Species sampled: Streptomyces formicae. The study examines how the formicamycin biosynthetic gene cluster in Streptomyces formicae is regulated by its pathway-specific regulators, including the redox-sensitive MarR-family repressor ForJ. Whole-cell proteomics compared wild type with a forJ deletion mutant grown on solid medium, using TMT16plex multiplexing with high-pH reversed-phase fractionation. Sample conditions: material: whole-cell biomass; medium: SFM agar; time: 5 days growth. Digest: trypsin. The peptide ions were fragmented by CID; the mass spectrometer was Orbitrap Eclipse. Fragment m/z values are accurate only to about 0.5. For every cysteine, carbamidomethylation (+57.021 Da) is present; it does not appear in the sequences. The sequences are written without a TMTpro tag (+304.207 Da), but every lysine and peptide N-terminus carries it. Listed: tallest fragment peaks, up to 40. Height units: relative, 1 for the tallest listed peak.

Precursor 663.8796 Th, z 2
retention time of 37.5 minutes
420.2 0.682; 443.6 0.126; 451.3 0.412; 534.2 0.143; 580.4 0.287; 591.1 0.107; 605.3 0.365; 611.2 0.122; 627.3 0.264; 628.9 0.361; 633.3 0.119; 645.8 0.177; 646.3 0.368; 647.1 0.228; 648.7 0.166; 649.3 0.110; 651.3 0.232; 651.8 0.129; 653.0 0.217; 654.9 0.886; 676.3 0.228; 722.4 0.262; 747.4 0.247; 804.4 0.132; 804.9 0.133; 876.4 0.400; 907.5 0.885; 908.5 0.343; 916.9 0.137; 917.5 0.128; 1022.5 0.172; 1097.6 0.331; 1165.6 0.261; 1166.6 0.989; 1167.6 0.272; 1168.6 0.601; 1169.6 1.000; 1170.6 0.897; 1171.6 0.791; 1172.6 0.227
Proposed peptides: {"DGGAAAEK": 0.99}
Calculated mass: 1325.7436 Da | Explained intensity: 39% | Order taken from the database: none
Explained peaks: 451.3 y1 | 580.4 y2 | 651.3 y3 | 722.4 y4 | 907.5 y7 | 420.2 b1 | 534.2 b3 | 605.3 b4 | 676.3 b5 | 747.4 b6 | 876.4 b7 | 633.3 y3-H2O | 654.9 prec-H2O++ | 908.5 y7 isotope